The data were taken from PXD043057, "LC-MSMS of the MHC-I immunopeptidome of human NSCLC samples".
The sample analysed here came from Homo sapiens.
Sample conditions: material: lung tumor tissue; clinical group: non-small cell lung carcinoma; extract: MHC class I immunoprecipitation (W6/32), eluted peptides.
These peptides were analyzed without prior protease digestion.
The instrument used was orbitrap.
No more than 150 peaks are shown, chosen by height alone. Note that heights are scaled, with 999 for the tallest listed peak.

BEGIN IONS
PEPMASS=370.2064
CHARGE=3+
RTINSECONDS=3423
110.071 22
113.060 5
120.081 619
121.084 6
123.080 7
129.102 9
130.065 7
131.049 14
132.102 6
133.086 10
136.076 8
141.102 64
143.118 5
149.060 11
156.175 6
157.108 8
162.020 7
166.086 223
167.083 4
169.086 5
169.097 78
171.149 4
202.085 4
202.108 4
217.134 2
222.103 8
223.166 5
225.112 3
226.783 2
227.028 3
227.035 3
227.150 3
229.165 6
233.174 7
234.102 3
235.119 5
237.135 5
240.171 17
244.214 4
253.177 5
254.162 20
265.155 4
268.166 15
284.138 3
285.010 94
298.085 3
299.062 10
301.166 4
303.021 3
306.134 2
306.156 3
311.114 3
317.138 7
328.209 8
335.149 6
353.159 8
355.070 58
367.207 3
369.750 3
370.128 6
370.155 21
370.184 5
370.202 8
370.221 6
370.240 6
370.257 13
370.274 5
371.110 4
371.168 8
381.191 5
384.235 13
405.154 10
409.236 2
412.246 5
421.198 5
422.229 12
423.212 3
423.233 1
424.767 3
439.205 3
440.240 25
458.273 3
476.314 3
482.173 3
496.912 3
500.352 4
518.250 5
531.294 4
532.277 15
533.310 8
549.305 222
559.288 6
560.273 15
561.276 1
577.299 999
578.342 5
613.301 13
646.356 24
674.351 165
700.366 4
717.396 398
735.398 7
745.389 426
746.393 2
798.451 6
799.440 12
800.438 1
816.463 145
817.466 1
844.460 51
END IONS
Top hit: RPWHPAVVF, 99%
Modified residues: none
Formula: C55H77N15O10
Theoretical neutral mass: 1107.5978 Da
Mass error: -0.4 ppm
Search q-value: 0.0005
From protein: P2Y purinoceptor 11 (P2RY11, Q96G91)
Position in protein: 59-67
Taxon: Homo sapiens
Measured neutral mass: 1107.597 Da
Stretches of unproven order: R1-P2
Assigned peaks: imm H at 110.071 | imm F at 120.081 | imm F iso1 at 121.084 | internal PA-CO at 141.102 | y1 at 166.086 | internal PA at 169.097 | internal HP at 235.119 | b2-NH3 at 237.135 | b2 at 254.162 | y2 at 265.155 | internal PAV at 268.166 | internal PW at 284.138 | internal HPA at 306.156 | a3 at 412.246 | internal PWH at 421.198 | b3-H2O at 422.229 | b3-NH3 at 423.212 | b3-H2O iso1 at 423.233 | b3 at 440.240 | internal PWHP at 518.250 | a4 at 549.305 | b4-H2O at 559.288 | b4-NH3 at 560.273 | b4-NH3 iso1 at 561.276 | b4 at 577.299 | a5 at 646.356 | b5 at 674.351 | a6 at 717.396 | b6 at 745.389 | b6 iso1 at 746.393 | a7 at 816.463 | a7 iso1 at 817.466 | b7 at 844.460